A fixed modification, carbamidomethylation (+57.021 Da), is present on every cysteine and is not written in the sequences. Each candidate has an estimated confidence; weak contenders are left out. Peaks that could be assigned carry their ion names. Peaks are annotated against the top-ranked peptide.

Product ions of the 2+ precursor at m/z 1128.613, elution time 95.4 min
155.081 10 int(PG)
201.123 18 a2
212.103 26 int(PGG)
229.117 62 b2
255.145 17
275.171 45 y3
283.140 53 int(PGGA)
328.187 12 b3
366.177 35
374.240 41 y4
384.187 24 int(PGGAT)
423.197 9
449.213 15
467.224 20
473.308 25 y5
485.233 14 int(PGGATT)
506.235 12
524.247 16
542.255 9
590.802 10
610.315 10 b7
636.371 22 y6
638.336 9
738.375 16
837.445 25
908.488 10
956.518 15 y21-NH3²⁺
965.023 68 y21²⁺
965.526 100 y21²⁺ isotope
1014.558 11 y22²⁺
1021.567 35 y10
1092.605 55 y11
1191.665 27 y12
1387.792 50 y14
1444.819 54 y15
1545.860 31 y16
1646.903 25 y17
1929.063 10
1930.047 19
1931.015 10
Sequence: VEVPGGATTGPVVAGNTLYVVGAK
Estimated confidence: 0.99
Next best: none in contention
Modified residues: none
Matched intensity: 78%
Backbone bonds with an ion: 13 of 23
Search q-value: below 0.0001

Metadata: The study's record names Alteromonas macleodii and Ruegeria pomeroyi DSS-3. Recorded for this sample: strain: DSS-3; material: cells; medium: glucose + acetate. Digestion was done with trypsin. The mass spectrometer used for acquisition was Orbitrap Fusion.